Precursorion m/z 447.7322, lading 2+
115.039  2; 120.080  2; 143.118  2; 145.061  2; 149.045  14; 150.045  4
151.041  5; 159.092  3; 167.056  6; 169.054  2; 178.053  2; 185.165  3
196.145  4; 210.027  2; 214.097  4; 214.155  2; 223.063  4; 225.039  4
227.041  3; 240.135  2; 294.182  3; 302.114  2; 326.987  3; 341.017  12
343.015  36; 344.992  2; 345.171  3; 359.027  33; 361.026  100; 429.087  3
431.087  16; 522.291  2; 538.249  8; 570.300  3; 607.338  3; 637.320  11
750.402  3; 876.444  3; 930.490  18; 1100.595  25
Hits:
  GSLVDEFK | 75%
Observed mass: 893.450 Da
What each peak is: y2 at 294.182, y4 at 538.249, y5 at 637.320, y6 at 750.402, b2 at 145.061, b3-H2O at 240.135, imm. F at 120.080

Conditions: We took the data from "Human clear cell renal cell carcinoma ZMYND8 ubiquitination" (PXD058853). This sample is of Homo sapiens origin. Recorded for this sample: strain: HEK293T; material: cell lysate immunoprecipitate; genotype: overexpression of tagged ZMYND8, ubiquitin and SPOP. Digest: trypsin. Acquired on LTQ Orbitrap Elite. Fragments with a clear isotope pattern were recalculated as singly charged ions.